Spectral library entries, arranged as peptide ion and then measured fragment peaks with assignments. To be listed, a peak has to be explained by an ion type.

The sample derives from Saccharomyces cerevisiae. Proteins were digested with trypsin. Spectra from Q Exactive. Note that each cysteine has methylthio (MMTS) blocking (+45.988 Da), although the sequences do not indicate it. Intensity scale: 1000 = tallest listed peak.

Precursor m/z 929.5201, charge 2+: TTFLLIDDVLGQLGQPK
129.101 → 335 y1-18 / 130.086 → 83 y1-17 / 203.101 → 86 b2 / 226.153 → 82 y2-18 / 244.164 → 722 y2 /
261.156 → 226 int FL / 299.170 → 91 int LGQ / 332.158 → 704 b3-18 / 350.169 → 490 b3 / 362.203 → 114 int TFL /
429.243 → 411 y4 / 445.242 → 162 b4-18 / 463.252 → 508 b4 / 542.324 → 373 y5 / 548.338 → 90 a5 /
558.329 → 156 b5-18 / 576.336 → 124 b5 / 670.387 → 117 y6 / 727.403 → 844 y7 / 840.487 → 410 y8 /
939.561 → 142 y9 / 1054.586 → 170 y10 / 1169.607 → 654 y11 / 1282.695 → 1000 y12 / 1395.780 → 294 y13
Estimated confidence: 0.99